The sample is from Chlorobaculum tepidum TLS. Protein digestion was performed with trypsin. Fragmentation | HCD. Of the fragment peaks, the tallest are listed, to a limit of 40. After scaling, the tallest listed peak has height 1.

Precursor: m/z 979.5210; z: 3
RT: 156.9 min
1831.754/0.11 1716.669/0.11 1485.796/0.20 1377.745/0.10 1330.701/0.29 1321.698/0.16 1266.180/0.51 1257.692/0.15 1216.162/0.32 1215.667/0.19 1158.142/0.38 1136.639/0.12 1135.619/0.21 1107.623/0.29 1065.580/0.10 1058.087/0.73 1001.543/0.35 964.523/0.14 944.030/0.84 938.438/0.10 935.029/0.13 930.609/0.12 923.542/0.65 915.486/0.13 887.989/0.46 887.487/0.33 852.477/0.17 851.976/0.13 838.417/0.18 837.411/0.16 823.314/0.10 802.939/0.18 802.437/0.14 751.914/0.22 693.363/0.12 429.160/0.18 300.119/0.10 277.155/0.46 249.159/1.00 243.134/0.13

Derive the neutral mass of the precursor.
A neutral mass of 2935.541 Da follows from (m/z − 1.00728) × 3.

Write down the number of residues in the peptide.
Peptide length = 27 residues.

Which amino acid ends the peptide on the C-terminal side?
R, that is, arginine.

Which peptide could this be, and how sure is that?
YLETDTVLDIAVTPNRPDALSHLGVAR
P(correct): 0.99
Alternative assignments: none found

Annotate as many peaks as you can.
a2+ = 249.159 | y18++ = 944.030 | y20++ = 1058.087 | y9+ = 923.542 | y24++ = 1266.180 | y17++ M+1 = 887.989 | b2+ = 277.155 | y22++ = 1158.142 | y19++ = 1001.543 | y17++ = 887.487 | y23++ M+1 = 1216.162 | y25++ = 1330.701 | y21++ = 1107.623 | y14++ = 751.914 | y11+ = 1135.619 | y14-NH3+ = 1485.796 | y23++ = 1215.667 | y15++ M+1 = 802.939 | y16++ M+1 = 852.477 | y25-H2O++ = 1321.698 | y15++ = 802.437 | y18-H2O++ = 935.029 | LE internal = 243.134 | y16++ = 851.976

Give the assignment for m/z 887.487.
The peak at m/z 887.487 comes from y17++, that is, the last 17 residues (AVTPNRPDALSHLGVAR), charge 2+.

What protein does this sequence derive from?
Phenylalanine--tRNA ligase beta subunit (pheT, Q8KEF9), residues 155 to 181.